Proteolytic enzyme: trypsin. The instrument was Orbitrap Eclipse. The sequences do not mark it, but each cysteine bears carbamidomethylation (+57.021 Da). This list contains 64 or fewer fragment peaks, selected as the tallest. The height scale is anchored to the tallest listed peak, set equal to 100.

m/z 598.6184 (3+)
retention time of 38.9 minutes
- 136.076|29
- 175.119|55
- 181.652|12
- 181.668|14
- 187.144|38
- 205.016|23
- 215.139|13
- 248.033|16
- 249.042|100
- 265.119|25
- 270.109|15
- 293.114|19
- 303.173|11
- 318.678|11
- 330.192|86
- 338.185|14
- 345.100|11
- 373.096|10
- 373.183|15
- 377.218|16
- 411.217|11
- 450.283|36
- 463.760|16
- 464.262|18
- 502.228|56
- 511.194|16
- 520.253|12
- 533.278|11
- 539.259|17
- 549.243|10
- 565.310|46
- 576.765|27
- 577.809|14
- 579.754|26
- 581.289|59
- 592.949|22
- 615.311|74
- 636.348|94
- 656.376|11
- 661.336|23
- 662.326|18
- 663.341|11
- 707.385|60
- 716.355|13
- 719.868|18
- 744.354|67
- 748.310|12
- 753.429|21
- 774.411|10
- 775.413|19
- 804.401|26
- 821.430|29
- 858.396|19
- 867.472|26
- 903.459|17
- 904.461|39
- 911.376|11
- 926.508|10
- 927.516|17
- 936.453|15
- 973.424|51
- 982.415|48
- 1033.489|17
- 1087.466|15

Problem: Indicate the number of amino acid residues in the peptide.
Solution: It contains 15 residues.

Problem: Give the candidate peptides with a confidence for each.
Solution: SREEIENDNAADFKR 99%

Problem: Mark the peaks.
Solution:
175.119: y1+
450.283: y3+
565.310: y4+
636.348: y5+
318.678: y5++
707.385: y6+
821.430: y7+
411.217: y7++
936.453: y8+
373.183: b3+
502.228: b4+
615.311: b5+
744.354: b6+
858.396: b7+
973.424: b8+
1087.466: b9+
579.754: b10++
804.401: y7-NH3+
716.355: a6+
592.949: precursor-NH3+++

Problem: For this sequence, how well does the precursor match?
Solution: Error -0.4 ppm vs. calculated m/z 598.6186.